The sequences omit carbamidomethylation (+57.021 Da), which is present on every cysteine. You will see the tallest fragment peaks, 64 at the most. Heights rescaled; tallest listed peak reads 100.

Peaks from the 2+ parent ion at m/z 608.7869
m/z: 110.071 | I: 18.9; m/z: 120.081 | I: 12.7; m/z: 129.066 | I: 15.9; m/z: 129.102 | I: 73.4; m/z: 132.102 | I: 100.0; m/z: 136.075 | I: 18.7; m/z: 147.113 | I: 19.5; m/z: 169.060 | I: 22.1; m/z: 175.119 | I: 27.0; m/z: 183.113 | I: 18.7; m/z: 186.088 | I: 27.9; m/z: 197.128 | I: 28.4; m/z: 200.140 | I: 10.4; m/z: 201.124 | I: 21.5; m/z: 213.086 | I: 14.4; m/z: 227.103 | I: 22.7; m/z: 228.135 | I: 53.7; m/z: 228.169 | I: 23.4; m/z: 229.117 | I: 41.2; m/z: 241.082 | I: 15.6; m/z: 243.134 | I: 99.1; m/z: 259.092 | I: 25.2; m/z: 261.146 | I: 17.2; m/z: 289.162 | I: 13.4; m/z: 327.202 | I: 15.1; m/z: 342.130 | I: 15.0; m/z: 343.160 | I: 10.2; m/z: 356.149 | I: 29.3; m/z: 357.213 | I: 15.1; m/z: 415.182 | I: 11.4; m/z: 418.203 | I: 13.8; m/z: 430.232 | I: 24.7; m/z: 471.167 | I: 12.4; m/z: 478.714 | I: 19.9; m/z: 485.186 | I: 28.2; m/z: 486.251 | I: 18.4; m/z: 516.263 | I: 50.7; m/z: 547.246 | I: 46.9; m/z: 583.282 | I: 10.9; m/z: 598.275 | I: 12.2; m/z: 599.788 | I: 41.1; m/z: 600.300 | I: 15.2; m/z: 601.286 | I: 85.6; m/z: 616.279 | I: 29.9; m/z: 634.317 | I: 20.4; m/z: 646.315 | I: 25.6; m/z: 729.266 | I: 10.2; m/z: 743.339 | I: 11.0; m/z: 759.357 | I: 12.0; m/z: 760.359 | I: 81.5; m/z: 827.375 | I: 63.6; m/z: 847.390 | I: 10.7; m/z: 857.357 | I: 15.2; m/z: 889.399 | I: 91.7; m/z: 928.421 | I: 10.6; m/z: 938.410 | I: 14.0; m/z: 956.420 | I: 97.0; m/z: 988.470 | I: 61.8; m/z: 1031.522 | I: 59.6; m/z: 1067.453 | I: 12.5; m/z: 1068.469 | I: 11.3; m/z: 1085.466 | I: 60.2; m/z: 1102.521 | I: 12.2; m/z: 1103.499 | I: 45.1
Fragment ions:
| m/z | ion |
|---|---|
| 132.102 | y1 |
| 228.169 | b2 |
| 243.134 | y2-H2O |
| 261.146 | y2 |
| 342.130 | int EDP |
| 357.213 | b3 |
| 478.714 | b8++ |
| 485.186 | int PEEE |
| 486.251 | b4 |
| 583.282 | b5-H2O |
| 598.275 | y5-H2O |
| 599.788 | prec-H2O++ |
| 601.286 | b5 |
| 616.279 | y5 |
| 827.375 | b7 |
| 928.421 | a8 |
| 938.410 | b8-H2O |
| 956.420 | b8 |
| 1067.453 | b9-H2O |
| 1085.466 | b9 |
Peptide candidates:
1. VKEEDPEEEL [0.90]
Modifications: none | Share of listed intensity explained: 39% | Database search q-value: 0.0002 | Precursor neutral mass: 1215.559 Da | Order not shown by the fragments: V1-K2, P6-E7

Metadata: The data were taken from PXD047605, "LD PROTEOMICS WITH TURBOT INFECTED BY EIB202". Sample from Scophthalmus maximus. Digestion of the proteins employed trypsin. The instrument in this experiment was Q Exactive HF; ions were fragmented by HCD.